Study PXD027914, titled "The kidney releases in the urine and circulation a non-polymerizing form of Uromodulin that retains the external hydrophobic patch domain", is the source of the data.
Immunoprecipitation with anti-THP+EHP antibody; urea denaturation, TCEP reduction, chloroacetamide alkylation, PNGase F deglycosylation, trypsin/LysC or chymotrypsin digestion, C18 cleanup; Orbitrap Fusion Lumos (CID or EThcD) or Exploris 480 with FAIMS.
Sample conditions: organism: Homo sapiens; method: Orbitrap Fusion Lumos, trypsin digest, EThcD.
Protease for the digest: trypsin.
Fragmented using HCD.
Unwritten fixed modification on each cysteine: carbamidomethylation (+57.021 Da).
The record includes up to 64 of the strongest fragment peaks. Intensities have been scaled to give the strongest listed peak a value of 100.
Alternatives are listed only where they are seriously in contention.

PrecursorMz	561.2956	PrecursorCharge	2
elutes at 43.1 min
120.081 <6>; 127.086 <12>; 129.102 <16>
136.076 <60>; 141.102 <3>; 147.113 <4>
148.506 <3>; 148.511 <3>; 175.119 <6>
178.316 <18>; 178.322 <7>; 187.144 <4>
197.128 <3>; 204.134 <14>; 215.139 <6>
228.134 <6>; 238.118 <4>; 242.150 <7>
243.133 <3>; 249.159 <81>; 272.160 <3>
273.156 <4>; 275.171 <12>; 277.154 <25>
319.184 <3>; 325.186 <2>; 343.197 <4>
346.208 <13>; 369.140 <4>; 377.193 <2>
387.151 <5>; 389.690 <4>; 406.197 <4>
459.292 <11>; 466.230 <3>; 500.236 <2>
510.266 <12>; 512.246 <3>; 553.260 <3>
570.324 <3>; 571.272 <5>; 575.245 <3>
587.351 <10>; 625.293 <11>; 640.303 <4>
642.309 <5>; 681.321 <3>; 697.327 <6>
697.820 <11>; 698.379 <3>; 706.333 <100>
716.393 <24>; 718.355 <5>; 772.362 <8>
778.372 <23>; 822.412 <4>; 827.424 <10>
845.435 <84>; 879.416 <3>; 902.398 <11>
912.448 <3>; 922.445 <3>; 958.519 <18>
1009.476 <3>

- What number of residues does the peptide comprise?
  Peptide length = 10 residues.

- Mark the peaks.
  y1 at 147.113; y2 at 204.134; y3 at 275.171; y4 at 346.208; y5 at 459.292; y6 at 587.351; y7 at 716.393; y8 at 845.435; y9 at 958.519; b2 at 277.154; b3 at 406.197; y1-18 at 129.102; y6-17 at 570.324; y7-18 at 698.379; y8-18 at 827.424; a2 at 249.159; int. LE-28 at 215.139; int. QL at 242.150; int. LE at 243.133; int. EEQ-18 at 369.140; int. EEQ at 387.151; int. LEEQ at 500.236; imm Y at 136.076

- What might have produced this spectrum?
  YLEEQLAAGK
Probability correct: 0.99
Other contenders: nothing close